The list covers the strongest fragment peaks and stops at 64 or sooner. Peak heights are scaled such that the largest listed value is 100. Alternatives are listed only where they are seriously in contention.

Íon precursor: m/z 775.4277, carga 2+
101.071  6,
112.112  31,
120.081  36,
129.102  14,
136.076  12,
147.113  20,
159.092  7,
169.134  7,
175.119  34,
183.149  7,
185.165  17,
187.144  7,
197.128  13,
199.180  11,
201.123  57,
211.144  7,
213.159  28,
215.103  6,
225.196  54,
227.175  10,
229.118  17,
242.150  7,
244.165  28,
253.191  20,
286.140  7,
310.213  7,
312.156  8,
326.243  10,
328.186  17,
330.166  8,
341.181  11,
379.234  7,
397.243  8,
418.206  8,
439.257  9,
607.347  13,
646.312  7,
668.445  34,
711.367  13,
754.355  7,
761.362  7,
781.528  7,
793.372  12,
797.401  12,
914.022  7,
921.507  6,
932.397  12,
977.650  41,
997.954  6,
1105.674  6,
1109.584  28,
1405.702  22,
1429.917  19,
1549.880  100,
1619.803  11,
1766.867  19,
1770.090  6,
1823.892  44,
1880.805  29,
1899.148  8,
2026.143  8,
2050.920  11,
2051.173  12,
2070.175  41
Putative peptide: VDLIAQLIATYDSK, probability 0.90
Formula: C70H116N16O23 | Theoretical neutral mass: 1548.8399 Da | Share of listed intensity explained: 10% | Bond coverage: 5 of 13 | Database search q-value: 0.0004 | Residues the ladder does not order: V1-D2, A5-L7, I8-S13
Ion assignments:
101.071  6 = immonium Q,
112.112  31 = ?,
120.081  36 = ?,
129.102  14 = y_1-H2O,
136.076  12 = immonium Y,
147.113  20 = y_1,
159.092  7 = ?,
169.134  7 = ?,
175.119  34 = ?,
183.149  7 = ?,
185.165  17 = ?,
187.144  7 = ?,
197.128  13 = ?,
199.180  11 = ?,
201.123  57 = ?,
211.144  7 = ?,
213.159  28 = ?,
215.103  6 = b_2,
225.196  54 = ?,
227.175  10 = ?,
229.118  17 = ?,
242.150  7 = ?,
244.165  28 = ?,
253.191  20 = ?,
286.140  7 = ?,
310.213  7 = ?,
312.156  8 = ?,
326.243  10 = ?,
328.186  17 = b_3,
330.166  8 = ?,
341.181  11 = ?,
379.234  7 = ?,
397.243  8 = ?,
418.206  8 = ?,
439.257  9 = ?,
607.347  13 = ?,
646.312  7 = ?,
668.445  34 = ?,
711.367  13 = ?,
754.355  7 = ?,
761.362  7 = ?,
781.528  7 = ?,
793.372  12 = ?,
797.401  12 = y_7,
914.022  7 = ?,
921.507  6 = ?,
932.397  12 = ?,
977.650  41 = ?,
997.954  6 = ?,
1105.674  6 = ?,
1109.584  28 = y_10,
1405.702  22 = ?,
1429.917  19 = ?,
1549.880  100 = ?,
1619.803  11 = ?,
1766.867  19 = ?,
1770.090  6 = ?,
1823.892  44 = ?,
1880.805  29 = ?,
1899.148  8 = ?,
2026.143  8 = ?,
2050.920  11 = ?,
2051.173  12 = ?,
2070.175  41 = ?

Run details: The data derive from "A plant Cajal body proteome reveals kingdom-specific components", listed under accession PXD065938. Species of origin: Nicotiana benthamiana. The sample: material: leaf nuclear fractions and isolated Cajal bodies; extract: fluorescence-activated sorted nuclei and particles, crosslink reversed; method: label-free, Orbitrap Exploris 480, top20 HCD; pooled peak list. Protease: trypsin. The software merged each recognised isotope cluster into one peak at charge 1.